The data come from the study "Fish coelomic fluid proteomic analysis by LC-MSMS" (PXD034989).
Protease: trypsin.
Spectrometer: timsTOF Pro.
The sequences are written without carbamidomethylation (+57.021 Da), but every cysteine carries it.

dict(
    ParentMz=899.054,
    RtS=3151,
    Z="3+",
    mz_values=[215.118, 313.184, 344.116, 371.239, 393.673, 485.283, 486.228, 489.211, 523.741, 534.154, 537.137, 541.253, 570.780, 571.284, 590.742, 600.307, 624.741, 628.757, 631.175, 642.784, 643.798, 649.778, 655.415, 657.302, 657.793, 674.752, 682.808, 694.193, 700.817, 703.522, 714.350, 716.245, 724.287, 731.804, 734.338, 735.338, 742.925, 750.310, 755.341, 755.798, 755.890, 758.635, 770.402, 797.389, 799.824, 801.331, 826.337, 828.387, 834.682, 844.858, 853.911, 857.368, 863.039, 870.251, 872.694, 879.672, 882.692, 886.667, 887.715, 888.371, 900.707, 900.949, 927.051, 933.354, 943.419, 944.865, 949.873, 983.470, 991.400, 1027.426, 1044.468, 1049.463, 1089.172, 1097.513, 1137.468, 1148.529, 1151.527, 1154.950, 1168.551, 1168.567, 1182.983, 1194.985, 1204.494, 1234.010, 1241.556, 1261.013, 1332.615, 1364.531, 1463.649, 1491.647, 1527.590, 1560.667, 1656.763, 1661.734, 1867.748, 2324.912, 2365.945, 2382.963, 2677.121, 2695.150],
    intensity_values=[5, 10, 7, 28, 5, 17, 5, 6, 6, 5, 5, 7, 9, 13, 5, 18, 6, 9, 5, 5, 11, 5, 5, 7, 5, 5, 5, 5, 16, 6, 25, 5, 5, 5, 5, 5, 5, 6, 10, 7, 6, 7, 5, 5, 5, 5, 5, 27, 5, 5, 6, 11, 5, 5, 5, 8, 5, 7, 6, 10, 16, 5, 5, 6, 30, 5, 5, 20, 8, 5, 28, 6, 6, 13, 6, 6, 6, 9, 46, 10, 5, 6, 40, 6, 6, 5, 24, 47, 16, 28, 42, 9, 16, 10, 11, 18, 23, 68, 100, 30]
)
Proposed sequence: VNVPSHYWNAYCCTDNNDNPVR - very high, 99%
Formula: C114H163N35O38S2
Calculated mass: 2694.1340 Da
Matched intensity: 51%
Bond coverage: 15 of 21
Measured neutral mass: 2694.140 Da
Matched peaks: b3 at 313.184, int(DNN) at 344.116, y3 at 371.239, y4 at 485.283, y5 at 600.307, b11-H2O^2 at 657.302, b11-NH3^2 at 657.793, y6 at 714.350, b7 at 797.389, y13^2 at 799.824, b13^2 at 826.337, y7 at 828.387, y8 at 943.419, y15^2 at 949.873, b8 at 983.470, b16^2 at 991.400, y9 at 1044.468, b9 at 1097.513, b10-NH3 at 1151.527, b10 at 1168.551, y19-H2O^2 at 1182.983, y10 at 1204.494, b21^2 at 1261.013, y11 at 1364.531, a12 at 1463.649, b12 at 1491.647, y12 at 1527.590, b15 at 1867.748, b19 at 2324.912, y19-NH3 at 2365.945, y19 at 2382.963